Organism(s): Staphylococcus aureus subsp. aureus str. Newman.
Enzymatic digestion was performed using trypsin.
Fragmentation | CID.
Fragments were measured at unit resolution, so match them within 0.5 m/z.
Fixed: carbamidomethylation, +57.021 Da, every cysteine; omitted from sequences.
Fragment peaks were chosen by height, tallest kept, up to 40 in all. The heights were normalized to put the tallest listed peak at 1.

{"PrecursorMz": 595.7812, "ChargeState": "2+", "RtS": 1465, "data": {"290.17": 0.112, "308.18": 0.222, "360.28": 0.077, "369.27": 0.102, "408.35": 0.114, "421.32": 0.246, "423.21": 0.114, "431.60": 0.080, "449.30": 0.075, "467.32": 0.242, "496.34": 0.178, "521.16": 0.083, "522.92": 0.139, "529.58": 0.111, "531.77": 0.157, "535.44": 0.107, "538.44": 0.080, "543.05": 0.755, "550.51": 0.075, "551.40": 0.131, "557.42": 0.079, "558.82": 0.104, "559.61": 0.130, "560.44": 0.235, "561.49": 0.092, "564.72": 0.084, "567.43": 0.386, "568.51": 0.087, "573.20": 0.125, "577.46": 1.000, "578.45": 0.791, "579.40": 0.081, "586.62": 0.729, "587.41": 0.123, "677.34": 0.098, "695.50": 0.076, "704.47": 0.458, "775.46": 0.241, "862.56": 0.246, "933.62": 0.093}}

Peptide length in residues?
The peptide has 12 residues.

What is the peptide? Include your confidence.
#1 GAEASAHAYASR (prob. 99%)

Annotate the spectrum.
496.34 y4, 567.43 y5 +A, 704.47 y6 +H, 775.46 y7 +A, 862.56 y8 +S, 933.62 y9 +A, 467.32 y9++, 531.77 y10++ +E, 695.50 b8, 550.51 y5-NH3, 677.34 b8-H2O, 586.62 precursor-H2O++, 568.51 y5 isotope

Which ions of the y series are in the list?
y4, y5, y6, y7, y8, y9 and y10.

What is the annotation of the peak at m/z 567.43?
m/z 567.43: y5, the last 5 residues (AYASR), charge 1+.

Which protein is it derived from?
3-hydroxy-3-methylglutaryl coenzyme A reductase (mvaA, A0A0H3KAM7), residues 282 to 293.